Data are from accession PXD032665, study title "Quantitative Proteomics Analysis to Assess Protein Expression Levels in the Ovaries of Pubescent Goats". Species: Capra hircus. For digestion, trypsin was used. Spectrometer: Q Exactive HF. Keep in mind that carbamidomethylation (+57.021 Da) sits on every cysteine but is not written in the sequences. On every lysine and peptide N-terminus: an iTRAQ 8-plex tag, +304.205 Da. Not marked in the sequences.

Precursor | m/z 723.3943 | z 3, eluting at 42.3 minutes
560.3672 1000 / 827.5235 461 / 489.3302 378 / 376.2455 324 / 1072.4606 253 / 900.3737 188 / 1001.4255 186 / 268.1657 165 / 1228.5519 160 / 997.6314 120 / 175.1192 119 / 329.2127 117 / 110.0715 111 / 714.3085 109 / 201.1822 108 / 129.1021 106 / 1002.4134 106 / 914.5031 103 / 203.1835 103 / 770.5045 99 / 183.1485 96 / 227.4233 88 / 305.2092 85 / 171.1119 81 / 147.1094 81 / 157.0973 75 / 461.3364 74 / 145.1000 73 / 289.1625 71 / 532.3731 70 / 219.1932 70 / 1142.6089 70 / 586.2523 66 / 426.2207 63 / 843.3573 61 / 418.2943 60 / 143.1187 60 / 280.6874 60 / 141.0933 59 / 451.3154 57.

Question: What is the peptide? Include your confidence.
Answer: ALAPLGIGVATGEQCHNR (confidence 90%)

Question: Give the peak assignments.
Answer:
560.3672 b(3)
827.5235 b(6)
489.3302 b(2)
376.2455 b(1)
1072.4606 y(9)
900.3737 y(7)
1001.4255 y(8)
268.1657 int(PLG)
1228.5519 y(11)
997.6314 b(8)
175.1192 y(1)
110.0715 Imm-H
714.3085 y(5)
129.1021 int(GV-CO)
770.5045 b(5)
171.1119 int(LG)
157.0973 int(GV)
461.3364 a(2)
289.1625 y(2)
532.3731 a(3)
586.2523 y(4)
426.2207 y(3)
843.3573 y(6)
143.1187 int(LG-CO)

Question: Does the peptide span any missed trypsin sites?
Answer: No.